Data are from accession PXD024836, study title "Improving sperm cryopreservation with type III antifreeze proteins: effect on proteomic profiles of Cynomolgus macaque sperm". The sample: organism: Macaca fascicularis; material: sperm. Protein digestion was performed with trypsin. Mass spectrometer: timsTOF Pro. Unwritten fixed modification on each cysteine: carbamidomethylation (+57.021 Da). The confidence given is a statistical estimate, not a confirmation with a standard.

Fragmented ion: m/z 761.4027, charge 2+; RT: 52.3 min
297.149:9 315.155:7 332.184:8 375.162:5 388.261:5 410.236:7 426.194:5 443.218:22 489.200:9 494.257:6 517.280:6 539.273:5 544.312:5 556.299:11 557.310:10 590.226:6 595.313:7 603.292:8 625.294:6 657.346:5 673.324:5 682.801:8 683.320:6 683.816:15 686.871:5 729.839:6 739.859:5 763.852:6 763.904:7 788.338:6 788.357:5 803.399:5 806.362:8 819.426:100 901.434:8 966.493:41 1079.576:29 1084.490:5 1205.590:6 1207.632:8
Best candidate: NSLQLFPNYNLAK (90%)
Mods: none
Chemical formula: C70H108N18O20
Precursor error: -5.2 ppm
Measured neutral mass: 1520.791 Da
Peak annotations: y7 819.426, y8 966.493, y9 1079.576, y10 1207.632, b4 443.218, b5 556.299, b3-H2O 297.149, b4-NH3 426.194, b5-NH3 539.273, internal-PNY 375.162, internal-PNYN 489.200, internal-PNYNLA 673.324